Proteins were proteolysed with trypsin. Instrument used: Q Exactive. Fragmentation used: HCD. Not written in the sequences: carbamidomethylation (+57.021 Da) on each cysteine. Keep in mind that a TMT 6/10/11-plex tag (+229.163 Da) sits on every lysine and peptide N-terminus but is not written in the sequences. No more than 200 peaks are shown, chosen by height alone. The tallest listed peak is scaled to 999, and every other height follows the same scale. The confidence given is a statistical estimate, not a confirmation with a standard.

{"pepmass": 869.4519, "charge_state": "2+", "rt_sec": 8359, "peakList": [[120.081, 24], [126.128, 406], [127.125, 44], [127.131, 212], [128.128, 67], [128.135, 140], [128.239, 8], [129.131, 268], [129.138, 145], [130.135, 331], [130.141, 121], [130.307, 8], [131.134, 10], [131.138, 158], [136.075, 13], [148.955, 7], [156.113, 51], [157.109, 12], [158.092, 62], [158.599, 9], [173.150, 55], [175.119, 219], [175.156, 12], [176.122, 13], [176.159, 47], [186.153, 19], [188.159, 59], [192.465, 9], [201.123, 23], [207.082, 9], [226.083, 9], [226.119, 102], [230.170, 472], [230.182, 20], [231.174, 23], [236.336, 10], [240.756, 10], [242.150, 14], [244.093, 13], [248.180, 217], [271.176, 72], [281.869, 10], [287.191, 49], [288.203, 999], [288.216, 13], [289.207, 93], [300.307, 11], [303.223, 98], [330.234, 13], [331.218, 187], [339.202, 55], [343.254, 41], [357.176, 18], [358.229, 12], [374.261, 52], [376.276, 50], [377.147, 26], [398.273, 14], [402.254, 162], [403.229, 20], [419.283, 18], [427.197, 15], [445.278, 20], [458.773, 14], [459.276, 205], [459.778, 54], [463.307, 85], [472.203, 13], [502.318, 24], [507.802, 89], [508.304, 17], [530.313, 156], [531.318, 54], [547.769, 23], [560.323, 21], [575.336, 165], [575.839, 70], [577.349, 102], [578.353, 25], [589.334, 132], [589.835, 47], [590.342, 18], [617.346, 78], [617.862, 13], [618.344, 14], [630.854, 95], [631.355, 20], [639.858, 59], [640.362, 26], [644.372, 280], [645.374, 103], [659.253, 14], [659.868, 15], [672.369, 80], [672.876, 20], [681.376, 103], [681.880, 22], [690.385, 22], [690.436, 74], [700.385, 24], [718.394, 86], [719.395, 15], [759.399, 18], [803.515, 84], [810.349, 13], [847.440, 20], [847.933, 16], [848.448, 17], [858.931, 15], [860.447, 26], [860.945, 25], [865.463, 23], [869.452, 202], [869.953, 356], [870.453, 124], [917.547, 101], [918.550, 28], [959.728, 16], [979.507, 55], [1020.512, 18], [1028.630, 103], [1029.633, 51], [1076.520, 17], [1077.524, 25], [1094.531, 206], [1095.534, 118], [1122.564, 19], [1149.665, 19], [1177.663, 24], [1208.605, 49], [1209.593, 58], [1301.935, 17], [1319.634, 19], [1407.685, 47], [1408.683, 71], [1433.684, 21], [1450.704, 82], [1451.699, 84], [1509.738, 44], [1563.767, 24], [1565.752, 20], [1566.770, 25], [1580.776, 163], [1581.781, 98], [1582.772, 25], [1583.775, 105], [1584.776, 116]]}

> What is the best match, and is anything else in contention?
TAQSTFNDLQDLR, 0.99

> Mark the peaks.
y(2) (288.20), tag ion (230.17), tag reporter (126.13), parent++ iso1 (869.95), tag reporter (130.14), y(5) (644.37), tag reporter (129.13), y(1) (175.12), tag reporter (127.13), b(8) (1094.53), parent++ (869.45), b(1) (331.22), b(2) (402.25), tag reporter (131.14), b(3) (530.31), tag reporter (129.14), tag reporter (128.14), parent++ iso2 (870.45), tag reporter (130.14), b(8) iso1 (1095.53), y(5) iso1 (645.37), a(1) (303.22), y(2) iso1 (289.21), b(5) (718.39), b(11) iso1 (1451.70), b(11) (1450.70), b(4) (617.35), y(2)-NH3 (271.18), y(12) iso1 (1408.68), tag reporter (128.13), y(1)-NH3 (158.09), b(7) (979.51), b(3) iso1 (531.32), a(2) (374.26), y(12) (1407.69), tag reporter (127.13), internal FND (377.15), parent-H2O++ (860.45), parent-H2O++ iso1 (860.95), immonium F (120.08), b(5)-H2O (700.39), a(3) (502.32), tag ion iso1 (231.17), b(6) (865.46), b(11)-NH3 (1433.68), y(3) (403.23), y(11)-NH3 (1319.63), internal DLQ (357.18), y(6) (759.40), y(8) (1020.51), b(8)-H2O (1076.52), b(5) iso1 (719.40), internal LQ (242.15), b(4) iso1 (618.34), internal QD (244.09), internal DLQD (472.20), y(1) iso1 (176.12), y(1)-H2O (157.11), tag reporter (131.13)